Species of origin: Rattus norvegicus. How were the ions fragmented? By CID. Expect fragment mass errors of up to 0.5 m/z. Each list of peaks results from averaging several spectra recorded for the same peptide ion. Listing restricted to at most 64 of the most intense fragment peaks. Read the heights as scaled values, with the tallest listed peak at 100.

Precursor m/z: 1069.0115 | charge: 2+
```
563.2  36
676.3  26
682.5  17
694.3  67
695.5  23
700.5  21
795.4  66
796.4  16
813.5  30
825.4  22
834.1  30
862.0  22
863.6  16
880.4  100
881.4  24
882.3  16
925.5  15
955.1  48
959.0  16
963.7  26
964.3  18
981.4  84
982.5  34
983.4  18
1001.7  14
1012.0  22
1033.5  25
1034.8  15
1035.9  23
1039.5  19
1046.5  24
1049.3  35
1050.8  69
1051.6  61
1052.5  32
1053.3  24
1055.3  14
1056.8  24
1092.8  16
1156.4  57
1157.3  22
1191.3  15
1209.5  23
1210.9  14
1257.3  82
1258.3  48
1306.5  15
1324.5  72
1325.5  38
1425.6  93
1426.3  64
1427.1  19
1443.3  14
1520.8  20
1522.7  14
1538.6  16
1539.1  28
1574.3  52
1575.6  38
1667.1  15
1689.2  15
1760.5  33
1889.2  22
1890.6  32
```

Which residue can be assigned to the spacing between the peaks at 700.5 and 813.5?
Gap of 113.0 observed, consistent with residue mass 113.1 for leucine or isoleucine (L/I).

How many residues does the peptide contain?
The peptide has 18 residues.

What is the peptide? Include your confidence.
E(-18.01)VFIQTLDDLTWMDAETK (confidence 99%)

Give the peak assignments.
y7 = 880.4, b12-H2O = 1425.6, y8 = 981.4, y11 = 1324.5, y6 = 694.3, b7-H2O = 795.4, b10 = 1156.4, y11 isotope = 1325.5, y5 = 563.2, y8 isotope = 982.5, b7 = 813.5, y14++ = 834.1, y6-H2O = 676.3, y7 isotope = 881.4, y10 = 1209.5, b10 isotope = 1157.3, b6 = 700.5, y8-NH3 or y16++ = 964.3, y13 = 1538.6, y11-H2O = 1306.5

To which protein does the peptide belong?
Neprilysin (Mme, P07861), residues 449 to 466.